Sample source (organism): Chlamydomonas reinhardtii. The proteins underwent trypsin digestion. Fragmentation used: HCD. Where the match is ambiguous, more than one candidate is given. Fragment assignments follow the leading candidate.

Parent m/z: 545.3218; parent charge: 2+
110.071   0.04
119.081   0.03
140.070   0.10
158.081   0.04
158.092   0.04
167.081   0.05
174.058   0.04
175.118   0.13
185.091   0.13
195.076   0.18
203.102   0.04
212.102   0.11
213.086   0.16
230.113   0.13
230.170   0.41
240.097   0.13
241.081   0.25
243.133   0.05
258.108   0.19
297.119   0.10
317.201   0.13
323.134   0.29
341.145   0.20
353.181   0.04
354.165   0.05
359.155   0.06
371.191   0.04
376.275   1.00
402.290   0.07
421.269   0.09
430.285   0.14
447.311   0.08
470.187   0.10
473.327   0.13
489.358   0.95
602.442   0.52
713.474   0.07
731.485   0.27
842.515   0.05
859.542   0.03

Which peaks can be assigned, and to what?
203.102 = a(2), 212.102 = int(TQ-H2O), 213.086 = b(2)-H2O, 230.113 = int(TQ), 230.170 = cleaved tag, 240.097 = int(QE-H2O), 243.133 = int(EL), 258.108 = int(QE), 341.145 = b(3)-H2O, 353.181 = int(QEL-H2O), 359.155 = b(3), 371.191 = int(QEL), 376.275 = y(1), 421.269 = y(5)-H2O 2+, 470.187 = b(4)-H2O, 489.358 = y(2), 602.442 = y(3), 713.474 = y(4)-H2O, 731.485 = y(4), 842.515 = y(5)-NH3, 859.542 = y(5)

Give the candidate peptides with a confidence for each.
ETQELLK[+229.1629]
Reliability: very strong